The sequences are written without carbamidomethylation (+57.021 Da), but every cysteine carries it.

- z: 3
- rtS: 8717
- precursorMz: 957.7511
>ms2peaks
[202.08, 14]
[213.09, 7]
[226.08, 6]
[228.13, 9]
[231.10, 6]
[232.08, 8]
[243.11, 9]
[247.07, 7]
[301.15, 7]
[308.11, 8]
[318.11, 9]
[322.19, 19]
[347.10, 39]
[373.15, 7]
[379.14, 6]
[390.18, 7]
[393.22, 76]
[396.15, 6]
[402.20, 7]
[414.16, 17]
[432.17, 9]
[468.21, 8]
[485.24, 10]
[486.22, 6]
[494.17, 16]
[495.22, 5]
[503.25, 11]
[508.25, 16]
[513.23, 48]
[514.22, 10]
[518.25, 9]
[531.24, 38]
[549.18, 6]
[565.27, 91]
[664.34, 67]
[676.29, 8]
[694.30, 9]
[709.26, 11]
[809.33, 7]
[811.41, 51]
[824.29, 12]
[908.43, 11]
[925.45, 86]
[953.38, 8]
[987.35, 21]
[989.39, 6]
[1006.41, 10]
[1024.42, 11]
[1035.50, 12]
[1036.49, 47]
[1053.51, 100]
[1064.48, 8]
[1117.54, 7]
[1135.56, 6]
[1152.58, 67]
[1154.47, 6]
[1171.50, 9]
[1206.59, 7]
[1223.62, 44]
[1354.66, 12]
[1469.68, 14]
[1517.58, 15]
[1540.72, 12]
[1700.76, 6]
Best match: ETSNVYDGSAFCADMAVQNFVGDAFR (99%)
Mods: only the fixed ones
Calculated monoisotopic mass: 2870.2276 Da
Share of listed intensity explained: 91%
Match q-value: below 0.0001
Neutral mass: 2870.231 Da
Fragment matches:
1053.51  y9+
565.27  y5+
925.45  y8+
393.22  y3+
1152.58  y10+
664.34  y6+
811.41  y7+
513.23  b5-H2O+
1036.49  y9-NH3+
1223.62  y11+
347.10  internal CAD
531.24  b5+
322.19  y2+
414.16  b4-H2O+
508.25  y4+
494.17  internal FCAD
1517.58  b14+
202.08  internal SN
1469.68  y13+
1354.66  y12+
1540.72  y14+
1035.50  y9-H2O+
908.43  y8-NH3+
1024.42  b10+
503.25  a5+
1006.41  b10-H2O+
514.22  b5-NH3+
318.11  internal ADM
694.30  b6+
1171.50  b11+
228.13  internal VQ
432.17  b4+
518.25  y9-H2O++
243.11  internal QN
308.11  internal FC
676.29  b6-H2O+
232.08  internal CA
953.38  b9+
213.09  b2-H2O+
390.18  internal QNF
1206.59  y11-NH3+
809.33  b7+
247.07  internal DM
301.15  internal SNV
402.20  internal TSNV
1154.47  b11-NH3+
379.14  internal AFC
231.10  b2+
1135.56  y10-NH3+
1700.76  y15+

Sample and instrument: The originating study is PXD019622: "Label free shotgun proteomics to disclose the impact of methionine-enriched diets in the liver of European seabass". Species of origin: Dicentrarchus labrax. Sample conditions: material: liver; time: 85 days of feeding. Proteins were subjected to digestion with trypsin. Which instrument? Q Exactive.